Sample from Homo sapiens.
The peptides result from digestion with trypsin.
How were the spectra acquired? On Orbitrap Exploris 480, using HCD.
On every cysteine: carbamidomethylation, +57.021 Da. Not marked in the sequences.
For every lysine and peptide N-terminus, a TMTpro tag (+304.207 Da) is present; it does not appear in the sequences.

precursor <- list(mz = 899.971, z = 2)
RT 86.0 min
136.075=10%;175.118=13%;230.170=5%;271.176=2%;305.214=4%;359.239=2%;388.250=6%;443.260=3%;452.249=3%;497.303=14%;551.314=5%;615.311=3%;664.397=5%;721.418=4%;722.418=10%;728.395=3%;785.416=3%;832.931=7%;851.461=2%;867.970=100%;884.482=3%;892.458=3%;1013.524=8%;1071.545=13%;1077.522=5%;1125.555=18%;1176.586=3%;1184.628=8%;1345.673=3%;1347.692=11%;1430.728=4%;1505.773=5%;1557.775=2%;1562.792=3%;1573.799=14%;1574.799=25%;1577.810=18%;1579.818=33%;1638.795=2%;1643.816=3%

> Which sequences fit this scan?
* M[Oxidation]YLGYEYVTAIR (confidence 0.99)

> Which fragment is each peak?
136.075 = imm Y, 175.118 = y1+, 271.176 = y2-NH3+, 305.214 = intact tag, 359.239 = y3+, 443.260 = y4-NH3+, 452.249 = b1+, 551.314 = b2-CH4SO+, 615.311 = b2+, 664.397 = b3-CH4SO+, 721.418 = b4-CH4SO+, 722.418 = y6+, 728.395 = b3+, 785.416 = b4+, 851.461 = y7+, 867.970 = p-CH4SO++, 884.482 = b5-CH4SO+, 1013.524 = b6-CH4SO+, 1071.545 = y9+, 1077.522 = b6+, 1176.586 = b7-CH4SO+, 1184.628 = y10+, 1347.692 = y11+

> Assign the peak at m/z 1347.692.
m/z 1347.692, ion y11+, the last 11 residues (YLGYEYVTAIR), charge 1+.